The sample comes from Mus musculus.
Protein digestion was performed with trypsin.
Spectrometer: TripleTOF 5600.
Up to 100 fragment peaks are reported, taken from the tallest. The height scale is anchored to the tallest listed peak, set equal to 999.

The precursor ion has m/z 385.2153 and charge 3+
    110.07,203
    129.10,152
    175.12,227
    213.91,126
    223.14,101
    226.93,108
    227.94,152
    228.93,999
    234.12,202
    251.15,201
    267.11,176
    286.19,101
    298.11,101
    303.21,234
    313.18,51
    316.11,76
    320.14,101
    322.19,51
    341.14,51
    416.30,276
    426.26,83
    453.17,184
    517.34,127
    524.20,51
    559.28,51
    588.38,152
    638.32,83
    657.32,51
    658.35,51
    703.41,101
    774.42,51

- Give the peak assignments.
  175.12 y1 +R; 303.21 y2 +K; 416.30 y3 +L; 517.34 y4 +T; 588.38 y5 +A; 703.41 y6 +D; 251.15 b2 +LH; 286.19 y2-NH3; 298.11 internal EAD-H2O; 316.11 internal EAD; 453.17 internal HEAD; 110.07 immonium H

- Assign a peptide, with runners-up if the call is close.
  1. LHEADATLKR - secure, 99%

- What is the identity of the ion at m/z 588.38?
  m/z 588.38 is identified as y5, representing the last 5 residues (ATLKR), charge 1+.

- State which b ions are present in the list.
  b2.